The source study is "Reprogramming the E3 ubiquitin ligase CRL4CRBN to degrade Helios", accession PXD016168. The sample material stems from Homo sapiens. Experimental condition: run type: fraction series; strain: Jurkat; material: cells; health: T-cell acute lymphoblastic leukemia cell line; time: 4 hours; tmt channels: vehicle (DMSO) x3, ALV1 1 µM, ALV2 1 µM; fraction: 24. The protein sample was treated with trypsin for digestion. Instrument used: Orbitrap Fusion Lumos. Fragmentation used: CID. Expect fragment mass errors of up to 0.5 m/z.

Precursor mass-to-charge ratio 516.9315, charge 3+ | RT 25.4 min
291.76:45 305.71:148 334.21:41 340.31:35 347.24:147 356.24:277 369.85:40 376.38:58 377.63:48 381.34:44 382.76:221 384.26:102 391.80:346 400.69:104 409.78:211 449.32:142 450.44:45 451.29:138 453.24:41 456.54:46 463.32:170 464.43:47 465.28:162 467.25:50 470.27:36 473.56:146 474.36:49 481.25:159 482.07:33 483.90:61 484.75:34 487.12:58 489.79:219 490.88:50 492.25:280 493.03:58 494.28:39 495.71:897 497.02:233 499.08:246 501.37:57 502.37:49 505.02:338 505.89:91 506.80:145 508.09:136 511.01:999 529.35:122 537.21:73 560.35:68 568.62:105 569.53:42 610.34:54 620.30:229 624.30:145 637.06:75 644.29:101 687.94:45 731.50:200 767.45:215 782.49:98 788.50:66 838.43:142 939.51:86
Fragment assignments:
492.25	y4
620.30	y5 +Q
767.45	y6 +F
384.26	y6 2+
838.43	y7 +A
939.51	y8 +T
470.27	y8 2+
481.25	b2 +(tmt)-NH
610.34	b3 +E
305.71	b3 2+
356.24	b4 2+ +T
782.49	b5 +A
391.80	b5 2+
465.28	b6 2+ +F
529.35	b7 2+ +Q
687.94	b10 2+ +GM(ox)L
463.32	b2-H2O
382.76	b5-H2O 2+
453.24	a2
511.01	precursor-H2O 3+
464.43	b2-H2O iso1
482.07	b2 iso1
Top hit: (tmt)-NHETAFQGM(ox)LR - 99%
Chemical formula: C63[13C]4H106N19[15N]O20S | Calculated mass: 1547.7718 Da | Mass error: +0.6 ppm | Intensity explained: 45% | Bonds covered: 7 of 10 | Protein match: Induced myeloid leukemia cell differentiation protein Mcl-1 (MCL1, Q07820) | Precursor neutral mass: 1547.773 Da